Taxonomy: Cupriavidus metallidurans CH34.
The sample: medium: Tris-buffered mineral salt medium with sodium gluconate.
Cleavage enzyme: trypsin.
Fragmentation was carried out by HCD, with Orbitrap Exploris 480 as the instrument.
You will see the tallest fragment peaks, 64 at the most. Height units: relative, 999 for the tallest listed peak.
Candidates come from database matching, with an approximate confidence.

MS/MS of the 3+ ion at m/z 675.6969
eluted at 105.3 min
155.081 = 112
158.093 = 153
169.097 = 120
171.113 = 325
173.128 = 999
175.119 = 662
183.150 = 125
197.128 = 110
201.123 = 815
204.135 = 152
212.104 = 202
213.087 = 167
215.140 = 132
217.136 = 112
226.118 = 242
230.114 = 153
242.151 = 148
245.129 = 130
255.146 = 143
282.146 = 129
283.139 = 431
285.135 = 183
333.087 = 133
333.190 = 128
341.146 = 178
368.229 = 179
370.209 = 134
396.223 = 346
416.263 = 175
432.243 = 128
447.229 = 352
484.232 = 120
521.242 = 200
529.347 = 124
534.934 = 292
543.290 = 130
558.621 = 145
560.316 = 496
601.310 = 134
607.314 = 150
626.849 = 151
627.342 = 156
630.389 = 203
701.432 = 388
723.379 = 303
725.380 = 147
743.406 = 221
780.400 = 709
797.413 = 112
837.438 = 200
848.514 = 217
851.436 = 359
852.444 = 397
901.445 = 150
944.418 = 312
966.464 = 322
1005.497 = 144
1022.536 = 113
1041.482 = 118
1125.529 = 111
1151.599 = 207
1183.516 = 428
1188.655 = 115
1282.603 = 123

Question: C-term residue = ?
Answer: R (arginine).

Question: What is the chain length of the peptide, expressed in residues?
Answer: Residue count: 19.

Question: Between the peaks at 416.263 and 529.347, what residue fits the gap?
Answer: The spacing comes out at 113.084. That corresponds to leucine or isoleucine (L/I), residue mass 113.084.

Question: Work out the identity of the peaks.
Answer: 175.119 is y1 +R, 416.263 is y3 +IQ, 529.347 is y4 +L, 630.389 is y5 +T, 701.432 is y6 +A, 1188.655 is y10, 171.113 is b2 +IG, 242.151 is b3 +A, 370.209 is b4 +Q, 837.438 is b9, 158.093 is y1-17

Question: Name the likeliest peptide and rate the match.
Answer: IGAQPAPTTPDQFATLIQR
Confidence: 0.99
Further peaks fit a co-eluting peptide: TVFPGGALVGC(+57.02)DAGYLNASR [z=3] - 201.123 is b2, 333.190 is y3, 447.229 is y4, 560.316 is y5, 723.379 is y6, 743.406 is b8, 780.400 is y7, 851.436 is y8, 966.464 is y9, 1183.516 is y11